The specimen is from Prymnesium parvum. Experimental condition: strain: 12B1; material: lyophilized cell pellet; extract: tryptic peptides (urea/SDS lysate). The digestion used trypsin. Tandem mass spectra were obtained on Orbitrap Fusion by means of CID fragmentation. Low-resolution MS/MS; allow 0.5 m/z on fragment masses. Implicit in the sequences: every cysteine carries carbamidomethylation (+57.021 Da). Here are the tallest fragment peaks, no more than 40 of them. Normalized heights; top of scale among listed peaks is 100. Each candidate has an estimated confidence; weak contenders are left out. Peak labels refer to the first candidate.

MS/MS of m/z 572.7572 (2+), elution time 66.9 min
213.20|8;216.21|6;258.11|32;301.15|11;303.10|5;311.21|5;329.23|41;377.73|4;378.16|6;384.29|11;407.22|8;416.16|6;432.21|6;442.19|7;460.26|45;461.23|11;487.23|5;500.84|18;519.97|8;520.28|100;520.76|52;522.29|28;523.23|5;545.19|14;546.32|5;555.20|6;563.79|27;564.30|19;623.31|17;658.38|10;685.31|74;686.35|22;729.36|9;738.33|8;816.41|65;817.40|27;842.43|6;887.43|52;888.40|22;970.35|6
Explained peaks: 407.22 y3 +TMR, 522.29 y4 +D, 685.31 y5 +Y, 816.41 y6 +M, 887.43 y7 +A, 500.84 y8++ +L, 258.11 b3 +SGL, 329.23 b4 +A, 460.26 b5 +M, 623.31 b6 +Y, 738.33 b7 +D, 970.35 b9 +TM, 520.28 y9-H2O++, 311.21 b4-H2O, 442.19 b5-H2O, 301.15 a4, 432.21 a5, 563.79 precursor-H2O++, 461.23 b5 iso1, 523.23 y4 iso1, 686.35 y5 iso1, 817.40 y6 iso1, 888.40 y7 iso1
Best hit: SGLAMYDTMR
Probability: 99%
Mods: none | Calculated monoisotopic mass: 1143.5053 Da | Matched intensity: 78% | Cleavages seen: 7 of 9 | Neutral mass: 1143.500 Da